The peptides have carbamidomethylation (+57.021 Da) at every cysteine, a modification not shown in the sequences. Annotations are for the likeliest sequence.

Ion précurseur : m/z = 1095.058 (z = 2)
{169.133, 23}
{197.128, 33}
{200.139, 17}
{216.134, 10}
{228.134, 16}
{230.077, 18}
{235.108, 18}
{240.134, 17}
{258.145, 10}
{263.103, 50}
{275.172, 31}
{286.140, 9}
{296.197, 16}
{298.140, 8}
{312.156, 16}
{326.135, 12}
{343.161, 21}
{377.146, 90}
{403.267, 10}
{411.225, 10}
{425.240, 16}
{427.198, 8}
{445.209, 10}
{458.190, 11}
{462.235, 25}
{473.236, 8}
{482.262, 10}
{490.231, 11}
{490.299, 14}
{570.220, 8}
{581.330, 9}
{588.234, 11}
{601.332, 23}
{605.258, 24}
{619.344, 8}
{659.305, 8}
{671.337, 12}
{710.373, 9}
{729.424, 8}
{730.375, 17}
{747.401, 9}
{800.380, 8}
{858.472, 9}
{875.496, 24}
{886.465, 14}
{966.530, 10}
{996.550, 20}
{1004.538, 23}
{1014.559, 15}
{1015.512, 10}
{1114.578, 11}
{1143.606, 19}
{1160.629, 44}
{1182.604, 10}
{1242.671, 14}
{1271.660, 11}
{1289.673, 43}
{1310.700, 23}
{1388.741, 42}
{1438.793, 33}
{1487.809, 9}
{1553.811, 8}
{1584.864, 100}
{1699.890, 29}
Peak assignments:
m/z 275.172: y2
m/z 403.267: y3
m/z 490.299: y4
m/z 619.344: y5
m/z 747.401: y6
m/z 875.496: y7
m/z 1004.538: y8
m/z 1160.629: y10
m/z 1289.673: y11
m/z 1388.741: y12
m/z 1487.809: y13
m/z 1584.864: y14
m/z 1699.890: y15
m/z 263.103: b2
m/z 377.146: b3
m/z 490.231: b4
m/z 605.258: b5
m/z 258.145: y2-NH3
m/z 601.332: y5-H2O
m/z 730.375: y6-NH3
m/z 858.472: y7-NH3
m/z 1143.606: y10-NH3
m/z 1271.660: y11-H2O
m/z 588.234: b5-NH3
m/z 235.108: a2
m/z 462.235: a4
m/z 169.133: int(PV-CO)
m/z 197.128: int(PV)
m/z 200.139: int(NI-CO)
m/z 216.134: int(SK)
m/z 228.134: int(NI)
m/z 230.077: int(DN)
m/z 286.140: int(VEG)
m/z 296.197: int(PVV)
m/z 312.156: int(DPV)
m/z 343.161: int(DNI)
m/z 411.225: int(DPVV)
m/z 425.240: int(IDPV)
m/z 458.190: int(DNID)
m/z 473.236: int(KQES)
m/z 482.262: int(PVVEG)
m/z 581.330: int(PVVEGV)
Suggested sequence: FDNIDPVVEGVEKQESKKQ
Confidence: near certain, 99%
Chemical formula: C95H153N25O34
Matched intensity: 77%
Bonds covered: 15 of 18
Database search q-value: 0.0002
Observed mass: 2188.101 Da
Cleavage: one end was not made by the enzyme
Residues the ladder does not order: F1-D2, G10-V11, K18-Q19

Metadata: Source organism: Caenorhabditis elegans. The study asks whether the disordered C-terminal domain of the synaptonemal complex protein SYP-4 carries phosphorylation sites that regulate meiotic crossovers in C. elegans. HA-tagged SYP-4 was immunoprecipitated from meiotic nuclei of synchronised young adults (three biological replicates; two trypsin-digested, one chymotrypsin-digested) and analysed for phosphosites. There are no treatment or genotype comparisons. Conditions of this sample: strain: syp-4::ha(ie29); gfp::cosa-1(meIs8); genotype: HA-tagged SYP-4, GFP-tagged COSA-1; material: meiotic nuclei from germline; time: young adult (48 hours after L1); medium: peptone-enriched nematode growth medium with E. coli OP50; treatment: bait: anti-HA antibody (SYP-4::HA); extract: anti-HA immunoprecipitation, in-gel digestion. Proteolytic enzyme: chymotrypsin.